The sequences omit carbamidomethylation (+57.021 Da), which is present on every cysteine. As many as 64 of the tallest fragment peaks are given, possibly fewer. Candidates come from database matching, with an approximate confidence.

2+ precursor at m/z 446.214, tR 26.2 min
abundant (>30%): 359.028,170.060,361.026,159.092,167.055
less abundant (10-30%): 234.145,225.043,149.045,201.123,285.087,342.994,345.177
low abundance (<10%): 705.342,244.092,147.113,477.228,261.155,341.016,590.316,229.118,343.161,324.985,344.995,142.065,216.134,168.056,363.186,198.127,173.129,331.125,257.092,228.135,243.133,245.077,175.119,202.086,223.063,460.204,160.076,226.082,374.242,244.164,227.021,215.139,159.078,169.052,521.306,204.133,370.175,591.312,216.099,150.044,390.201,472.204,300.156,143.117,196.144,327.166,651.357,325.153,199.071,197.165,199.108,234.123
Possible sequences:
  WDLNESK [almost certain, 99%]
Modified residues: none
Chemical formula: C39H58N10O14
Explained intensity: 22%
Cleavages seen: 6 of 6
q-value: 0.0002
Peptide ends: one end was not made by the enzyme
Order not fixed by the main ion series: none
Fragment annotation: 159.092: immonium W; 234.145: y2; 345.177: y3-H2O; 705.342: y6; 147.113: y1; 477.228: y4; 590.316: y5; 343.161: int. DLN; 216.134: y2-H2O; 363.186: y3; 331.125: int. NES; 460.204: y4-NH3; 472.204: int. DLNE

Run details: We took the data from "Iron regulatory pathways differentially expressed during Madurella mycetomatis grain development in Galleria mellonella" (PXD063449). Sample: Madurella mycetomatis. Madurella mycetomatis grain formation was studied in a Galleria mellonella larval infection model by transcriptomics. The sample: strain: MM55; material: mycelia; treatment: iron limitation; time: 7 days; medium: iron-deplete yeast nitrogen base with glucose and glutamine, pH 6.5; extract: SDS lysate, FASP tryptic digest. Peptides were generated by digestion with trypsin. Spectra were acquired by HCD fragmentation; the instrument was Q Exactive.